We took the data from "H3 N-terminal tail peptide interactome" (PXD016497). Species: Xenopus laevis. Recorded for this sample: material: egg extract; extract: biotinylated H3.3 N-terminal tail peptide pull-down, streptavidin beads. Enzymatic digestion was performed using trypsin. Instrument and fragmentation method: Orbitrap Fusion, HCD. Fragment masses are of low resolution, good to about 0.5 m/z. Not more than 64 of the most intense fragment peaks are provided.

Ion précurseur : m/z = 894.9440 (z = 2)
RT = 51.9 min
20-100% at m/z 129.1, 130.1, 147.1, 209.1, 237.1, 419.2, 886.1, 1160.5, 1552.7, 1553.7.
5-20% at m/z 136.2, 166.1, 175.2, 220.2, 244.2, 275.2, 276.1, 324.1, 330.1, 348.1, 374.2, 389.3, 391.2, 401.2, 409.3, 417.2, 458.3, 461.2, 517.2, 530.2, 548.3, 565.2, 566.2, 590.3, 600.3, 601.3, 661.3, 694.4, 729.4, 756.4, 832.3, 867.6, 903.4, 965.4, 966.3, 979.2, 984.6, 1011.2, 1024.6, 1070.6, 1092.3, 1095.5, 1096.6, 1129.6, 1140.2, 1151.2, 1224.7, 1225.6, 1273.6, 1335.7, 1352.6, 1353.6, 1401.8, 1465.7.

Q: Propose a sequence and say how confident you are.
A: HVSIQEAEAYAESVGAK (0.99)

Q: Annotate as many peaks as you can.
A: {"y1-H2O": 129.1, "Y immonium": 136.2, "y1": 147.1, "a2": 209.1, "b2": 237.1, "y3": 275.2, "b3": 324.1, "y4": 374.2, "a4": 409.3, "b4-H2O": 419.2, "y5": 461.2, "b5-NH3 or y11++": 548.3, "b5": 565.2, "y6": 590.3, "b11++": 600.3, "y7": 661.3, "b6": 694.4, "prec-H2O++": 886.1, "b9": 965.4, "b9 M+1": 966.3, "y10": 1024.6, "y11": 1095.5, "y11 M+1": 1096.6, "y12": 1224.7, "y12 M+1": 1225.6, "y13-NH3": 1335.7, "y13": 1352.6, "y13 M+1": 1353.6, "y14": 1465.7, "y15": 1552.7, "b15-H2O": 1553.7}

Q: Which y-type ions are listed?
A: y1, y3, y4, y5, y6, y7, y10, y11, y12, y13, y14 and y15.